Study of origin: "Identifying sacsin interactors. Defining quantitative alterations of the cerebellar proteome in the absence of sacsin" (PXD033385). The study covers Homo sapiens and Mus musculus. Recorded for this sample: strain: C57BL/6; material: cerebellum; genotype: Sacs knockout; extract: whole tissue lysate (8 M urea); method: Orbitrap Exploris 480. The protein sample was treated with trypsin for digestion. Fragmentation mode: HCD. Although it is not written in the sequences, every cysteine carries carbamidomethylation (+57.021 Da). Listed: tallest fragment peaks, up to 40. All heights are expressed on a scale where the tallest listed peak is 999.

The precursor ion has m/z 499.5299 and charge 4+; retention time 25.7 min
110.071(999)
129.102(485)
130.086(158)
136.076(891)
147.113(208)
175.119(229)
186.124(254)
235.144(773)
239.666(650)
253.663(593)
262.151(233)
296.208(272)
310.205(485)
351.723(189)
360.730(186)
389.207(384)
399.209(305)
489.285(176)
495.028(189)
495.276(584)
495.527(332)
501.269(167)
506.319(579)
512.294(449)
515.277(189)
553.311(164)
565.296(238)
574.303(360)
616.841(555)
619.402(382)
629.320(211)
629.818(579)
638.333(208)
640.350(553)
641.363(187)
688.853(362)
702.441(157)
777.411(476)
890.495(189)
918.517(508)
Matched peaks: 175.119 = y1 +R | 262.151 = y2 +S | 399.209 = y3 +H | 512.294 = y4 +L | 640.350 = y5 +Q | 777.411 = y6 +H | 389.207 = y6^2 | 890.495 = y7 +L | 574.303 = y9^2 +EQ | 638.333 = y10^2 +Q | 688.853 = y11^2 +T | 506.319 = b4 | 253.663 = b4^2 | 619.402 = b5 +L | 310.205 = b5^2 | 360.730 = b6^2 +T | 489.285 = b8^2 +QE | 553.311 = b9^2 +Q | 495.276 = b12^3 +LHQ | 501.269 = y8-NH3^2 | 565.296 = y9-H2O^2 | 629.320 = y10-H2O^2 | 629.818 = y10-NH3^2 | 702.441 = b6-H2O | 351.723 = b6-H2O^2 | 495.028 = precursor-H2O^4 | 110.071 = Imm-H
Putative IDs: {"HRLVLTQEQLHQLHSR": "99%"}
Modifications: none
Theoretical neutral mass: 1994.0922 Da
Mass error: -0.9 ppm
Intensity explained: 64%
Bond coverage: 12 of 15
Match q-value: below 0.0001
Observed mass: 1994.090 Da
Residues the ladder does not order: H1-V4